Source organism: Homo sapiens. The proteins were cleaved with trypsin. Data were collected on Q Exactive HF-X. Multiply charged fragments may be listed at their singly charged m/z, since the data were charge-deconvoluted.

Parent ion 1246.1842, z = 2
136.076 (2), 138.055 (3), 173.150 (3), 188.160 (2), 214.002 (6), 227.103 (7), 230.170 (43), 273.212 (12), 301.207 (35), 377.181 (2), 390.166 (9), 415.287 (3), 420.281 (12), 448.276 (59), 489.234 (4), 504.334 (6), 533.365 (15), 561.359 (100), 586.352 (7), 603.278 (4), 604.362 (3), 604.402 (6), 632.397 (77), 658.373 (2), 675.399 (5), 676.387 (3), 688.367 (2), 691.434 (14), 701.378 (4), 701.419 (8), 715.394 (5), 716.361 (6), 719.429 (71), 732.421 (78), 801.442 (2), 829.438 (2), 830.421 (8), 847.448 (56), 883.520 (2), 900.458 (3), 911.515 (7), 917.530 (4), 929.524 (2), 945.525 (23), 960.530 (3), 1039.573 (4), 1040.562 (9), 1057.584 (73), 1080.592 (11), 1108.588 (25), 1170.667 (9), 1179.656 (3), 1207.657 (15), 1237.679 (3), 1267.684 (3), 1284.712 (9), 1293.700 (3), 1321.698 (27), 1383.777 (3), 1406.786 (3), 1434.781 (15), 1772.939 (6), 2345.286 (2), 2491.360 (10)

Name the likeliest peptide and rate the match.
[+229.1629]-AFLASPEYVNLPIN[+0.9840]GNGK[+229.1629]Q
Estimated confidence: 98%

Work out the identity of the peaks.
136.076 [immonium Y], 227.103 [int PE], 230.170 [cleaved tag], 273.212 [a1], 301.207 [b1], 377.181 [int YVN], 390.166 [int PEY], 415.287 [int GK[+229.1629]], 420.281 [a2], 448.276 [b2], 489.234 [int PEYV], 504.334 [y2], 533.365 [a3], 561.359 [b3], 586.352 [int GNGK[+229.1629]], 603.278 [int PEYVN], 604.402 [a4], 632.397 [b4], 658.373 [y4-NH3], 675.399 [y4], 691.434 [a5], 701.419 [b5-H2O], 715.394 [y5-NH3], 716.361 [int PEYVNL], 719.429 [b5], 732.421 [y5], 829.438 [y13-H2O^2], 830.421 [y6-NH3], 847.448 [y6], 917.530 [a7], 945.525 [b7], 960.530 [y7], 1040.562 [y8-NH3], 1057.584 [y8], 1080.592 [a8], 1108.588 [b8], 1170.667 [y9], 1179.656 [a9], 1207.657 [b9], 1237.679 [precursor-NH3^2], 1267.684 [y10-NH3], 1284.712 [y10], 1293.700 [a10], 1321.698 [b10], 1383.777 [y11], 1406.786 [a11], 1434.781 [b11], 1772.939 [y14], 2345.286 [b18], 2491.360 [precursor]

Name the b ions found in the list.
b1, b2, b3, b4, b5, b7, b8, b9, b10, b11 and b18.

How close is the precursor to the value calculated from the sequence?
m/z calculated: 1246.1835. Resulting error: +0.6 ppm.